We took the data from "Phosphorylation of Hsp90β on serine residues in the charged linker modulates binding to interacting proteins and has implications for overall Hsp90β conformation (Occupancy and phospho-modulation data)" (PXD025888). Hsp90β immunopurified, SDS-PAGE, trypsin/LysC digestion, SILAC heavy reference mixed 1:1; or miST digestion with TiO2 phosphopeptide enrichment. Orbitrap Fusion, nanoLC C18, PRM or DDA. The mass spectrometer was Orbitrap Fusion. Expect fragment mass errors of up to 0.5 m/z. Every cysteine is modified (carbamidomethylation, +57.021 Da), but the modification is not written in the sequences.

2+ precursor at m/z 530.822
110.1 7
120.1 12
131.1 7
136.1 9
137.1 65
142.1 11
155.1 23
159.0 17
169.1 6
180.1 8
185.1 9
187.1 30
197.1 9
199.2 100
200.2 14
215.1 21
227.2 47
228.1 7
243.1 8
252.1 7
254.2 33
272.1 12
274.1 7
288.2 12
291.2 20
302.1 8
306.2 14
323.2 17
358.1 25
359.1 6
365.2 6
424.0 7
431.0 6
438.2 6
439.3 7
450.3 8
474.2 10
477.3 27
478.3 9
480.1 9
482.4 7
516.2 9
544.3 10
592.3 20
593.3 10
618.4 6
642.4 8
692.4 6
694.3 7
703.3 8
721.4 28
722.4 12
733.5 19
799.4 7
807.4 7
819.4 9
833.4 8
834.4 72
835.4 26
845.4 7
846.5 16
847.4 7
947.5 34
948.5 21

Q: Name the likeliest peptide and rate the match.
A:
1. ILIEDWK[Label:13C(6)15N(2)]K[Label:13C(6)15N(2)] | near certain

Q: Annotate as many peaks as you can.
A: 137.1: y1-H2O; 155.1: y1; 159.0: immonium W; 199.2: a2; 227.2: b2; 291.2: y2; 474.2: y7 2+; 477.3: y3; 478.3: y3 isotope; 592.3: y4; 593.3: y4 isotope; 703.3: y5-H2O; 721.4: y5; 722.4: y5 isotope; 834.4: y6; 835.4: y6 isotope; 947.5: y7; 948.5: y7 isotope

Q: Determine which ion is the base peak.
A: The peak at m/z 199.2 is assigned to a2, which represents the first 2 residues (IL), charge 1+, minus CO.

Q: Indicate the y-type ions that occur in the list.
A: y1, y2, y3, y4, y5, y6 and y7.

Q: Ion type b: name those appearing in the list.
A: b2.